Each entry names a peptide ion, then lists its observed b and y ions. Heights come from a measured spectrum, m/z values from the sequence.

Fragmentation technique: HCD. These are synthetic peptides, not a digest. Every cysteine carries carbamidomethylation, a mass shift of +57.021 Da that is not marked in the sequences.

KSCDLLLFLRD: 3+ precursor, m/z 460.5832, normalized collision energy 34
mz 550.298 intens 100 (y_4)
mz 663.382 intens 62 (y_5)
mz 604.276 intens 45 (b_5)
mz 403.230 intens 37 (y_3)
mz 491.192 intens 29 (b_4)
mz 717.360 intens 29 (b_6)
mz 290.146 intens 7 (y_2)
mz 275.653 intens 5 (y_4(2+))
mz 776.466 intens 5 (y_6)
mz 830.444 intens 4 (b_7)
mz 376.165 intens 3 (b_3)
mz 134.045 intens 2 (y_1)
mz 332.195 intens 2 (y_5(2+))
mz 216.134 intens 1 (b_2)
mz 246.100 intens 1 (b_4(2+))

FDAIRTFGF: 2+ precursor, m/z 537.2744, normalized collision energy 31
mz 811.446 intens 100 (y_7)
mz 926.473 intens 79 (y_8)
mz 263.103 intens 46 (b_2)
mz 627.325 intens 36 (y_5)
mz 166.086 intens 30 (y_1)
mz 740.409 intens 30 (y_6)
mz 908.462 intens 18 (b_8)
mz 223.108 intens 16 (y_2)
mz 851.441 intens 14 (b_7)
mz 334.140 intens 13 (b_3)
mz 704.373 intens 7 (b_6)
mz 603.325 intens 4 (b_5)

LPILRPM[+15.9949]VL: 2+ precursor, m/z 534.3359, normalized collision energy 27
mz 477.794 intens 100 (y_8(2+))
mz 857.528 intens 31 (y_7)
mz 744.444 intens 26 (y_6)
mz 211.144 intens 17 (b_2)
mz 954.581 intens 16 (y_8)
mz 468.789 intens 11 (b_8(2+))
mz 324.228 intens 7 (b_3)
mz 475.258 intens 6 (y_4)
mz 593.413 intens 6 (b_5)
mz 631.360 intens 6 (y_5)
mz 132.102 intens 5 (y_1)
mz 429.267 intens 3 (y_7(2+))
mz 437.312 intens 2 (b_4)
mz 231.170 intens 1 (y_2)

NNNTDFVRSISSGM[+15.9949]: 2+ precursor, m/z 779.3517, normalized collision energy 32
mz 166.053 intens 100 (y_1)
mz 223.075 intens 98 (y_2)
mz 229.093 intens 84 (b_2)
mz 753.356 intens 43 (y_7)
mz 397.139 intens 38 (y_4)
mz 310.107 intens 37 (y_3)
mz 999.493 intens 30 (y_9)
mz 1114.520 intens 29 (y_10)
mz 1215.567 intens 29 (y_11)
mz 852.424 intens 25 (y_8)
mz 343.136 intens 15 (b_3)
mz 1161.565 intens 15 (b_10)
mz 1248.597 intens 15 (b_11)
mz 1329.610 intens 13 (y_12)
mz 444.184 intens 11 (b_4)
mz 1048.481 intens 11 (b_9)
mz 1392.650 intens 9 (b_13)
mz 961.449 intens 8 (b_8)

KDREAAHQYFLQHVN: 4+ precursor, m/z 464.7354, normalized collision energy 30
mz 404.707 intens 100 (b_7(2+))
mz 468.736 intens 80 (b_8(2+))
mz 460.735 intens 51 (y_7(2+))
mz 550.268 intens 41 (b_9(2+))
mz 680.344 intens 40 (b_11(2+))
mz 133.061 intens 38 (y_1)
mz 369.188 intens 36 (y_3)
mz 610.331 intens 33 (y_5)
mz 623.802 intens 32 (b_10(2+))
mz 744.373 intens 28 (b_12(2+))
mz 270.140 intens 24 (b_7(3+))
mz 542.271 intens 24 (b_13(3+))
mz 757.399 intens 20 (y_6)
mz 379.203 intens 19 (y_6(2+))
mz 497.247 intens 19 (y_4)
mz 232.129 intens 17 (y_2)
mz 312.826 intens 17 (b_8(3+))
mz 367.181 intens 9 (b_9(3+))
mz 671.347 intens 7 (b_6)
mz 416.204 intens 6 (b_10(3+))
mz 593.294 intens 6 (y_9(2+))
mz 920.462 intens 6 (y_7)
mz 576.613 intens 5 (y_14(3+))
mz 808.406 intens 5 (b_7)
mz 305.669 intens 3 (y_5(2+))
mz 575.294 intens 3 (b_14(3+))
mz 265.140 intens 2 (b_4(2+))
mz 395.865 intens 2 (y_9(3+))
mz 453.898 intens 2 (b_11(3+))
mz 496.585 intens 2 (b_12(3+))
mz 664.331 intens 2 (y_11(2+))
mz 812.903 intens 2 (b_13(2+))
mz 244.129 intens 1 (b_2)
mz 249.127 intens 1 (y_4(2+))
mz 600.310 intens 1 (b_5)

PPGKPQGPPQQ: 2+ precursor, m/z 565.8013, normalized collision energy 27
mz 517.275 intens 100 (y_10(2+))
mz 492.767 intens 68 (b_10(2+))
mz 984.526 intens 31 (b_10)
mz 1033.542 intens 28 (y_10)
mz 380.229 intens 25 (b_4)
mz 469.241 intens 25 (y_4)
mz 751.373 intens 25 (y_7)
mz 147.076 intens 24 (y_1)
mz 605.341 intens 20 (b_6)
mz 662.362 intens 20 (b_7)
mz 526.262 intens 19 (y_5)
mz 372.188 intens 18 (y_3)
mz 759.415 intens 17 (b_8)
mz 936.490 intens 10 (y_9)
mz 428.737 intens 9 (b_9(2+))
mz 856.468 intens 5 (b_9)
mz 195.113 intens 4 (b_2)
mz 275.135 intens 3 (y_2)
mz 252.134 intens 2 (b_3)
mz 477.282 intens 2 (b_5)
mz 879.468 intens 2 (y_8)
mz 468.749 intens 1 (y_9(2+))

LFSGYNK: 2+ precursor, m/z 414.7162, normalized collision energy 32
mz 568.277 intens 100 (b_5)
mz 261.156 intens 65 (y_2)
mz 715.341 intens 40 (y_6)
mz 481.241 intens 20 (y_4)
mz 424.219 intens 14 (y_3)
mz 147.113 intens 9 (y_1)